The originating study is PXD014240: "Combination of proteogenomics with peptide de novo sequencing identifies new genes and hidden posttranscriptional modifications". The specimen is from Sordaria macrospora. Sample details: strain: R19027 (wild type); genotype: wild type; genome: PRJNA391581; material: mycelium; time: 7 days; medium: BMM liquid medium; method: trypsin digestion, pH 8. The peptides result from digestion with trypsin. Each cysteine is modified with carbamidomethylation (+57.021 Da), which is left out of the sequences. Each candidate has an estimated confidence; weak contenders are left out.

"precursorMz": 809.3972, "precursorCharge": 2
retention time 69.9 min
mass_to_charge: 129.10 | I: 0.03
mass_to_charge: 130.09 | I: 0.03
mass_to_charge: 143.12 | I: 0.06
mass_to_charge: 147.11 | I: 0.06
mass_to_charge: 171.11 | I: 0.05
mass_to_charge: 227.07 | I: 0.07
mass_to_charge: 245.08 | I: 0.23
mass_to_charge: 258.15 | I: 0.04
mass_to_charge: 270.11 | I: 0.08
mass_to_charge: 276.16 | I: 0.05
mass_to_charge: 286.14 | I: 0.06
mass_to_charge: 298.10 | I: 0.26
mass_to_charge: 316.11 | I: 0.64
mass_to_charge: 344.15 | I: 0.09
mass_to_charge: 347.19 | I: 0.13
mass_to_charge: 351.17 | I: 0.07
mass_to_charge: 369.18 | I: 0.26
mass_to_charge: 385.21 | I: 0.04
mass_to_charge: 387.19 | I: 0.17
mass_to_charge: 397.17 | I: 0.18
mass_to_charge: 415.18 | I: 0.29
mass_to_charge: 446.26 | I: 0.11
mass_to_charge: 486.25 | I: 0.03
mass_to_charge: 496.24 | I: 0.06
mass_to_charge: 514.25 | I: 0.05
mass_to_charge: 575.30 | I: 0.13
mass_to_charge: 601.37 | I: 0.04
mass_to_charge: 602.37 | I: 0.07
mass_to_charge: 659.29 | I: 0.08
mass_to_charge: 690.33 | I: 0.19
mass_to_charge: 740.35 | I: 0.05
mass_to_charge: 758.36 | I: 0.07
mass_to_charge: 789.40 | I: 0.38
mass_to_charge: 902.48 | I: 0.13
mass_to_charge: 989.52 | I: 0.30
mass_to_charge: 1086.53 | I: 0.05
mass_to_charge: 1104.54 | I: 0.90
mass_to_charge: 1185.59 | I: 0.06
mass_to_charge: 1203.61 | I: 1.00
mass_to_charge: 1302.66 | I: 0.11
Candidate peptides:
1) EDAVVDSIVDEVAEK (almost certain, 99%)
Modifications: none
Elemental formula: C68H112N16O29
Error: +1.1 ppm
Share of listed intensity explained: 88%
Fragment matches:
147.11,y1
276.16,y2
347.19,y3
446.26,y4
575.30,y5
690.33,y6
789.40,y7
902.48,y8
989.52,y9
1104.54,y10
1203.61,y11
245.08,b2
316.11,b3
415.18,b4
514.25,b5
129.10,y1-H2O
130.09,y1-NH3
258.15,y2-H2O
486.25,y9-H2O 2+
1086.53,y10-H2O
1185.59,y11-H2O
227.07,b2-H2O
298.10,b3-H2O
397.17,b4-H2O
496.24,b5-H2O
387.19,a4
143.12,AV-CO internal
171.11,AV internal
286.14,DAV internal
344.15,VDE internal
385.21,DAVV internal